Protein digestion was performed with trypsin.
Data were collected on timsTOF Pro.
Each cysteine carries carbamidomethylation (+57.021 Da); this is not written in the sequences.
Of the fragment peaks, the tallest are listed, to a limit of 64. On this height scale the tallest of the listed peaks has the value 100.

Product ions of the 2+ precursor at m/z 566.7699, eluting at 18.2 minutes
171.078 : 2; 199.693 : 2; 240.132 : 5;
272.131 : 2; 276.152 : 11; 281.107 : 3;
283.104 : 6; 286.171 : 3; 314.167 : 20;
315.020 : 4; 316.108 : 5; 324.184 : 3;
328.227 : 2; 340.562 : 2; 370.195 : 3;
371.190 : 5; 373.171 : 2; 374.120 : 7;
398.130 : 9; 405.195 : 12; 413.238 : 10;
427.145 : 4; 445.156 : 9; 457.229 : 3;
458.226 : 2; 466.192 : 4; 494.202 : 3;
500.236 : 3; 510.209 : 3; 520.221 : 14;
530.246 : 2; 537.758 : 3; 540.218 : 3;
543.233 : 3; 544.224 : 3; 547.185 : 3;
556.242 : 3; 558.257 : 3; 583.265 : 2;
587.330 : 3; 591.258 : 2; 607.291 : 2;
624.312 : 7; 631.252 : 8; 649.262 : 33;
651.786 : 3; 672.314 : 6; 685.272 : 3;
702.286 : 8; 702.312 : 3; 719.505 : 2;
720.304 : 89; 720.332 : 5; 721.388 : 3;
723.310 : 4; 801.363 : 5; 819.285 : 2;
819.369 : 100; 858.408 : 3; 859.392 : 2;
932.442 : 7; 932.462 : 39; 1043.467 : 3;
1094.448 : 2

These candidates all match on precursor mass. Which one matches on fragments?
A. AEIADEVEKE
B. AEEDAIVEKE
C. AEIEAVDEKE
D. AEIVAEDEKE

D, that is, AEIVAEDEKE. The b and y ion matches total 6 for A, 4 for B, 6 for C and 9 for D.

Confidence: 99%
Assignments: y2 = 276.152, a3 = 286.171, b3 = 314.167, internal DEK = 373.171, y3 = 405.195, b4 = 413.238, internal AEDE = 445.156, y8-NH3++ = 458.226, y4 = 520.221, precursor-NH3++ = 558.257, y5-H2O = 631.252, y5 = 649.262, y6-H2O = 702.286, y6 = 720.304, y7-H2O = 801.363, y7 = 819.369, y8 = 932.462, y9-H2O = 1043.467